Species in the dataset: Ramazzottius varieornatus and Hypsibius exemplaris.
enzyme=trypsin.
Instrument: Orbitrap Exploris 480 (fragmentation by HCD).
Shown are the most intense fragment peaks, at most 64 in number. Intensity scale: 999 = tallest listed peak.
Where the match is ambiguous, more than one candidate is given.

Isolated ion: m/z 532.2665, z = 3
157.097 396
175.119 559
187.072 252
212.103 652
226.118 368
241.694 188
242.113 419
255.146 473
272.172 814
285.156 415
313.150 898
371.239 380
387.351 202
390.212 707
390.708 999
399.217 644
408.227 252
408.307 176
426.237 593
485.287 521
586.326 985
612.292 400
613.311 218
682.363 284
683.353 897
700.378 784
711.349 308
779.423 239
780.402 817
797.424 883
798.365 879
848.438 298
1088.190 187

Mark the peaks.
{"175.119": "y1 +R", "272.172": "y2 +P", "371.239": "y3 +V", "485.287": "y4 +N", "586.326": "y5 +T", "700.378": "y6 +N", "797.424": "y7 +P", "399.217": "y7++", "242.113": "b3 +SPG", "313.150": "b4 +A", "426.237": "b5 +I", "612.292": "b7 +AD", "798.365": "b9 +AD", "255.146": "y2-NH3", "285.156": "y5-NH3++", "682.363": "y6-H2O", "683.353": "y6-NH3", "779.423": "y7-H2O", "780.402": "y7-NH3", "390.212": "y7-H2O++", "390.708": "y7-NH3++", "408.227": "b5-H2O", "157.097": "a2", "187.072": "int(AD)", "212.103": "int(PN)", "226.118": "int(PGA)"}

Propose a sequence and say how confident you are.
SPGAIADADPNTNVPR, 99%

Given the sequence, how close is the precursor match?
The m/z calculates to 532.2655, so the error is +1.9 ppm.

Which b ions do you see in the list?
b3, b4, b5, b7 and b9.

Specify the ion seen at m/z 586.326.
Peak m/z 586.326 -> y5: the last 5 residues (TNVPR), charge 1+.